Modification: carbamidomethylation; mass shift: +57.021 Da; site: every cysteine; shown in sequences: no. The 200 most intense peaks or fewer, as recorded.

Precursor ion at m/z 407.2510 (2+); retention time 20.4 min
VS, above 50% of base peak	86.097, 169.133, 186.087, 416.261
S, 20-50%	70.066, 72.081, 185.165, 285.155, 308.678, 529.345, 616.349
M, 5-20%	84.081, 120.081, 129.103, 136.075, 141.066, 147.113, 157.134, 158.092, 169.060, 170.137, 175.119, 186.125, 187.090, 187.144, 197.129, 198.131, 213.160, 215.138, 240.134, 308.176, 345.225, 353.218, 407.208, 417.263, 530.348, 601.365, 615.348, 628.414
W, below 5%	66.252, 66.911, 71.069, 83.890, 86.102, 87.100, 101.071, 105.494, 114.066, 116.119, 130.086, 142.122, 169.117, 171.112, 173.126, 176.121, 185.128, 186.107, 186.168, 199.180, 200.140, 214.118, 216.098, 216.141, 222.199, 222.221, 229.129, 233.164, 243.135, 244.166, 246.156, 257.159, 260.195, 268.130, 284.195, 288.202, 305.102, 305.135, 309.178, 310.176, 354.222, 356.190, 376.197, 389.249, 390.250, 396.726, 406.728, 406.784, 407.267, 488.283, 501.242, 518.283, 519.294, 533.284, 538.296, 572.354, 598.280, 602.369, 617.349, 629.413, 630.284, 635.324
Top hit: ANVIAVAR [near certain, 99%]
Mods: none
Molecular formula: C35H64N12O10
Calculated monoisotopic mass: 812.4868 Da
Precursor mass error: +0.7 ppm
Matched intensity: 53%
Protein match: Ketoreductase domain-containing protein (PSYICH_LOCUS8297, A0A9P0CQE6)
Position in protein: 32-39
Ion assignments:
- 186.087: b2
- 416.261: y4
- 86.097: imm L/I
- 529.345: y5
- 185.165: internal VI-CO
- 72.081: imm V
- 285.155: b3
- 175.119: y1
- 169.060: b2-NH3
- 417.263: y4 isotope
- 530.348: y5 isotope
- 157.134: internal IA-CO
- 213.160: internal VI
- 628.414: y6
- 345.225: y3
- 158.092: a2
- 186.125: internal NV-CO
- 246.156: y2
- 629.413: y6 isotope
- 185.128: internal IA
- 229.129: y2-NH3
- 87.100: imm L/I isotope
- 257.159: a3
- 268.130: b3-NH3
- 214.118: internal NV
- 284.195: internal VIA
- 171.112: internal AV
- 176.121: y1 isotope

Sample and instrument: Sample organism: Psylliodes chrysocephalus. The sample: material: whole body, adult females (pool of 4). Digested with trypsin. For these measurements the instrument was Q Exactive and fragmentation was done by HCD.